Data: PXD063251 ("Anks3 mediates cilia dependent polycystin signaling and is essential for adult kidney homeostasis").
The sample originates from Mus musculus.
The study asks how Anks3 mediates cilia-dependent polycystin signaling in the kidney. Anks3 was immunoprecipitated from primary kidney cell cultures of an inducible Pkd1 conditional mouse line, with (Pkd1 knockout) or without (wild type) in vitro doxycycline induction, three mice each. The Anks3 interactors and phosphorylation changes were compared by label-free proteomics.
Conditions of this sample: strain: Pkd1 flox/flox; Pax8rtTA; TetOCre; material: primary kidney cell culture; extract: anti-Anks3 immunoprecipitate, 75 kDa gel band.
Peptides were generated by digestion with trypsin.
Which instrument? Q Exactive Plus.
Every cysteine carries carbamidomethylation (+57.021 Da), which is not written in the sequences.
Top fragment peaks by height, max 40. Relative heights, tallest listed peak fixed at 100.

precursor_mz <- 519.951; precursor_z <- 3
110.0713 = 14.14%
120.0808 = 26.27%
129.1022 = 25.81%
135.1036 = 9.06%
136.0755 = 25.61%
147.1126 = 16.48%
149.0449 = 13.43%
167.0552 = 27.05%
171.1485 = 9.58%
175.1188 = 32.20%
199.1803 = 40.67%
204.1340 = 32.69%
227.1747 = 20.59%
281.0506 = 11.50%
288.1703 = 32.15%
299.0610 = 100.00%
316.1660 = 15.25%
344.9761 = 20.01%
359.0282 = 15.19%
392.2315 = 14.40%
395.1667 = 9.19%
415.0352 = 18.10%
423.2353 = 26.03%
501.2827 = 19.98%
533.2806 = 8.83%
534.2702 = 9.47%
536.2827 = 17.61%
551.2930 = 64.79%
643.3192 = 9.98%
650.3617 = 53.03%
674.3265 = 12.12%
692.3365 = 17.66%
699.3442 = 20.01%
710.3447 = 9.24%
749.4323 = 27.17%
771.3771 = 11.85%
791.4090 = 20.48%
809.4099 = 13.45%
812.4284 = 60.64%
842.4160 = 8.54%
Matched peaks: 175.1188 is y1 +R, 423.2353 is y3 +TF, 551.2930 is y4 +Q, 650.3617 is y5 +V, 749.4323 is y6 +V, 395.1667 is b3 +QEH, 710.3447 is b6 +ITT, 809.4099 is b7 +V, 533.2806 is y4-H2O, 534.2702 is y4-NH3, 692.3365 is b6-H2O, 791.4090 is b7-H2O, 110.0713 is H immonium, 120.0808 is F immonium
Call: QEHITTVVVQTFR 99%
Mods: none; Chemical formula: C69H112N20O21; Backbone bonds with an ion: 7 of 12